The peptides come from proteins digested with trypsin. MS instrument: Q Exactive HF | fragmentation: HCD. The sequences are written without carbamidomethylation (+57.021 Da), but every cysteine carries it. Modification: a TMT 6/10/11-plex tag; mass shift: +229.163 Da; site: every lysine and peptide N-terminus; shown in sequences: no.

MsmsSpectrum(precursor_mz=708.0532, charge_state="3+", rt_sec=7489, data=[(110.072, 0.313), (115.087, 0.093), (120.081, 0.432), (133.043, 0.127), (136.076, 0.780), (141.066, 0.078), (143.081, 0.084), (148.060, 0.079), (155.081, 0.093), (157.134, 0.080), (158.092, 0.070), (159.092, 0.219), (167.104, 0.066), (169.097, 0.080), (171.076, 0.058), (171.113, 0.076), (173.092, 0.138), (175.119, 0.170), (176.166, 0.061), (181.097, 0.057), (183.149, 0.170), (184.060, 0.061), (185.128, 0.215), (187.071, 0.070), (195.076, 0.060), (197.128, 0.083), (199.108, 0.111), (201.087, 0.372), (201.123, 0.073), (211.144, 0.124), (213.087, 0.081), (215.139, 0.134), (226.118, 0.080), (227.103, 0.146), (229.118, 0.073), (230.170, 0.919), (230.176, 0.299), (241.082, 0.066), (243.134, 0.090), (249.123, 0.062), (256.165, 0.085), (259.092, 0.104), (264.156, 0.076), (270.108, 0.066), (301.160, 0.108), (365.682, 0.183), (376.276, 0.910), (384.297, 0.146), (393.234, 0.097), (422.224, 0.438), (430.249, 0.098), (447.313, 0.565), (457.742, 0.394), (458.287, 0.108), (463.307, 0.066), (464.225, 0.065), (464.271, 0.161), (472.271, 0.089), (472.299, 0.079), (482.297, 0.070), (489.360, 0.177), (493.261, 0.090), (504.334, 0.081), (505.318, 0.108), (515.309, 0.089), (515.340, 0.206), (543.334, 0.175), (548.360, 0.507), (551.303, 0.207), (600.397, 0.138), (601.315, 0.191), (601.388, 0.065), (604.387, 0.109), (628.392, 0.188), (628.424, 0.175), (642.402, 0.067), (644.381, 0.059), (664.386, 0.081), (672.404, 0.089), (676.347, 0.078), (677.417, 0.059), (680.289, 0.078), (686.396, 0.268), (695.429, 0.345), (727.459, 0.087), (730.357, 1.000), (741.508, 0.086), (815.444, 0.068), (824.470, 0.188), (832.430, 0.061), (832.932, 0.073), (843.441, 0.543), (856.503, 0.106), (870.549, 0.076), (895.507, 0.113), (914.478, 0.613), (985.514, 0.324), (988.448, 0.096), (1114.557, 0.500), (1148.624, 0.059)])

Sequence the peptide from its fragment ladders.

Precursor record: m/z 708.0532 | charge 3+ | neutral mass 2121.138 Da.

The y ladder begins at 19.018 (water plus a proton) and is read from the C-terminus:
y1 376.276: +357.258 = K(+229.16)
y2 447.313: +71.037 = A
y3 548.360: +101.047 = T
y4 695.429: +147.069 = F
y5 824.470: +129.041 = E
y6 895.507: +71.037 = A
From the last y ion to the intact peptide (MH+): 1226.64 = residues left unassigned

b fragments, read from the N-terminus, starting with one proton (1.007):
b2 472.271: +471.264 = a gap that could be N + Q, after taking off the terminal +229.16
b3 601.315: +129.044 = E
b4 730.357: +129.042 = possibly E
b5 843.441: +113.084 = L/I
b6 914.478: +71.037 = A
b7 985.514: +71.036 = A
b8 1114.557: +129.043 = E

Across the two ladders, b 1114.557 to the complement of y 895.507: 113.09 = L/I

So far the sequence reads <gap 471.264>E<gap 129.042>LAAELAEFTAK, with masses in place of the unread parts. I and L are not distinguished.

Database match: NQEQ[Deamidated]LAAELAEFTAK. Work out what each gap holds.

471.264 Da is [TMT6plex]-NQ, whose residues add up to 471.264.
129.042 Da is Q[Deamidated], whose residues add up to 129.043.
Its calculated mass is 2121.136 Da, and the precursor gives 2121.138.

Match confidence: 99%
Peak labels: {"120.081": "immonium F", "230.170": "whole tag", "256.165": "int. LAA", "376.276": "y_1", "447.313": "y_2", "472.271": "b_2", "548.360": "y_3", "601.315": "b_3", "677.417": "y_4-H2O", "695.429": "y_4", "730.357": "b_4", "815.444": "a_5", "824.470": "y_5", "843.441": "b_5", "895.507": "y_6", "914.478": "b_6", "985.514": "b_7", "1114.557": "b_8"}